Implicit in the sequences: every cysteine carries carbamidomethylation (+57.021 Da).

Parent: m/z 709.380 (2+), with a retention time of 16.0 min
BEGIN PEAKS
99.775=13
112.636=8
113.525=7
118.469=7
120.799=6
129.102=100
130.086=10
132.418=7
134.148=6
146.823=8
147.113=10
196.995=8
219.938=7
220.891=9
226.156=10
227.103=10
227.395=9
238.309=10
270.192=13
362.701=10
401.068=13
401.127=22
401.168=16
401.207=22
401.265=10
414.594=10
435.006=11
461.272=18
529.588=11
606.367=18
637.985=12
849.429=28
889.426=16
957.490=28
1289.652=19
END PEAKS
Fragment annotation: 147.113 -> y_1, 461.272 -> y_4, 849.429 -> y_8, 1289.652 -> y_12, 226.156 -> b_2, 957.490 -> b_9, 129.102 -> y_1-H2O, 130.086 -> y_1-NH3, 362.701 -> b_7-NH3++
Top hit: KPETIATTN(deam)GEKK, probability 85%
Mods: deamidation on N9; Elemental formula: C60H104N16O23; Precursor neutral mass: 1416.745 Da

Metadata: Species of origin: Schistosoma mansoni. Sample details: material: esophageal fragment; time: adult, 45 days after mouse infection. The protein sample was treated with trypsin for digestion.